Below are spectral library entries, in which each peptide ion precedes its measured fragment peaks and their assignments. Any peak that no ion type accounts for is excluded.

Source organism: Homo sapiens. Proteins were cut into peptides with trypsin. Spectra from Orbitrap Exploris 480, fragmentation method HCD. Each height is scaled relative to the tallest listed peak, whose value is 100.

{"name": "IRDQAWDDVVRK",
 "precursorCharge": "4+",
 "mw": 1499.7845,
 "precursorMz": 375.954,
 "MZ": [129.10,147.11,159.09,251.18,253.17,303.21,308.69,366.21,385.22,402.29,450.73,501.35,513.28,556.32,567.28,584.32,616.38,731.40],
 "h": [26.2,12.9,100.0,12.1,16.8,14.6,11.1,28.7,11.4,14.7,16.2,19.1,17.2,14.2,11.0,10.9,30.7,43.8],
 "assignment": ["y1-H2O","y1","immonium W","y4++","b2-NH3","y2","y5++","y6++","b3","y3","y7-NH3++","y4","b4","a5","b5-NH3","b5","y5","y6"]}
Conf.: 0.99